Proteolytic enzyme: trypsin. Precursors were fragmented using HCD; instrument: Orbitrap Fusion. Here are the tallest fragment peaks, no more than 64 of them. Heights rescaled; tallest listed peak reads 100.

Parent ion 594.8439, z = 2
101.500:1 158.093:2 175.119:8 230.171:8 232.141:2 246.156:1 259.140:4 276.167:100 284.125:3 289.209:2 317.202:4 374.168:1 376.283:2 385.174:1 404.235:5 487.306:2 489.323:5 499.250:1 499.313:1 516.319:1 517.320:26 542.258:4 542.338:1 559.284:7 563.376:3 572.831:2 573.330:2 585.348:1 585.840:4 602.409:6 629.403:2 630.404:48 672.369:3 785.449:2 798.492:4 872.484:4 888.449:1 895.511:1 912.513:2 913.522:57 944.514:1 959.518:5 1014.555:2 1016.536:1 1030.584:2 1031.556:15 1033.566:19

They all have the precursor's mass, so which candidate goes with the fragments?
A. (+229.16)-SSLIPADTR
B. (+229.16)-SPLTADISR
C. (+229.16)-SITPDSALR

Choose A, (+229.16)-SSLIPADTR.

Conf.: confident, 99%
Peak labels:
| m/z | ion |
|---|---|
| 158.093 | y1-NH3+ |
| 175.119 | y1+ |
| 230.171 | intact tag |
| 259.140 | y2-NH3+ |
| 276.167 | y2+ |
| 284.125 | internal PAD |
| 289.209 | a1+ |
| 317.202 | b1+ |
| 374.168 | y3-NH3+ |
| 385.174 | internal PADT |
| 404.235 | b2+ |
| 489.323 | a3+ |
| 499.313 | b3-H2O+ |
| 517.320 | b3+ |
| 542.258 | y5-NH3+ |
| 559.284 | y5+ |
| 585.840 | precursor-H2O++ |
| 602.409 | a4+ |
| 630.404 | b4+ |
| 672.369 | y6+ |
| 785.449 | y7+ |
| 798.492 | b6+ |
| 872.484 | y8+ |
| 895.511 | b7-H2O+ |
| 913.522 | b7+ |